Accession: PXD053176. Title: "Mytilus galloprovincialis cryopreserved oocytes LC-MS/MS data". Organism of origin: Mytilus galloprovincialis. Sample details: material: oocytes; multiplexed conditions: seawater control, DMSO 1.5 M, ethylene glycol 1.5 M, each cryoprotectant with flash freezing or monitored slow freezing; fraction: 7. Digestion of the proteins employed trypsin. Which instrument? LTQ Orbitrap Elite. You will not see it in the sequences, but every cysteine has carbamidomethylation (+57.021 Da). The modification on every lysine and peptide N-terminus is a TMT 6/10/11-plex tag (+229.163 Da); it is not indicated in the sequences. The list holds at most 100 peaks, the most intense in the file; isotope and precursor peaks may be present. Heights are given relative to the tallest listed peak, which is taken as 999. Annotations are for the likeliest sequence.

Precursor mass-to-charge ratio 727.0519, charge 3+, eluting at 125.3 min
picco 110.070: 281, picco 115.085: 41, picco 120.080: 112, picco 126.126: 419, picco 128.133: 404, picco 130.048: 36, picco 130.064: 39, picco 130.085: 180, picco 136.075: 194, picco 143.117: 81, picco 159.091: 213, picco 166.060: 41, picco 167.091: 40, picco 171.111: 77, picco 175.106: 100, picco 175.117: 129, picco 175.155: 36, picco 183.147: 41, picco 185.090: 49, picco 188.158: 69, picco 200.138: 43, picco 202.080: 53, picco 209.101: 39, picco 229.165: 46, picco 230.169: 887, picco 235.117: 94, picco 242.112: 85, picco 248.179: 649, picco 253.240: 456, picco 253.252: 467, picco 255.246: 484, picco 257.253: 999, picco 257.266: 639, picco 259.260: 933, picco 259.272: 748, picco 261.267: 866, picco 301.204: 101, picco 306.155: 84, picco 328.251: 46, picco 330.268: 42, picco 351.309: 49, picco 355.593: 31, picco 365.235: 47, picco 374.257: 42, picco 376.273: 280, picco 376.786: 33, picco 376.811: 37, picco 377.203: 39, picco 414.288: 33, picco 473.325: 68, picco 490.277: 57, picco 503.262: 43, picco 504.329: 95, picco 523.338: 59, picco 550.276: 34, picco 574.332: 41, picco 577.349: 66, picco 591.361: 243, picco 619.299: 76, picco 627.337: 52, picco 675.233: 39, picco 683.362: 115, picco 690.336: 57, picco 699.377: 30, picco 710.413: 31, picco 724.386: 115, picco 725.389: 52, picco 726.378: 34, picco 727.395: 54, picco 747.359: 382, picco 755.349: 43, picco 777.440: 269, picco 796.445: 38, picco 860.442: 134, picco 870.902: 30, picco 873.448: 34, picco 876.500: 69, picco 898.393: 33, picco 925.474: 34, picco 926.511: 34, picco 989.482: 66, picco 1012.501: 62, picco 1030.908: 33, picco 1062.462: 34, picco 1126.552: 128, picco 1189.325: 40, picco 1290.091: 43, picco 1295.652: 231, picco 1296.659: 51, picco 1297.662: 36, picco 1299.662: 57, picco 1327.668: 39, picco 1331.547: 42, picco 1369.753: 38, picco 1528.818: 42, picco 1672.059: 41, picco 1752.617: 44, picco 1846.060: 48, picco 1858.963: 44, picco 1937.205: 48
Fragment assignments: tag reporter at 126.126; tag reporter at 128.133; immonium W at 159.091; cleaved tag at 230.169; y1 at 376.273; b1 at 377.203; y2 at 504.329; y3-NH3 at 574.332; y3 at 591.361; b4 at 619.299; b6-CH4SO at 683.362; b5 at 690.336; b6 at 747.359; y4 at 777.440; b7-CH4SO at 796.445; b7 at 860.442; y5 at 876.500; b8 at 989.482; b10-CH4SO at 1126.552
Ranking:
1. M[+15.9949]NAGAGLESNLVWSQK (prob. 90%)
Molecular formula: C89[13C]8H157N23[15N]2O29S | Matched intensity: 27% | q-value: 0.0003 | Species: Mytilus galloprovincialis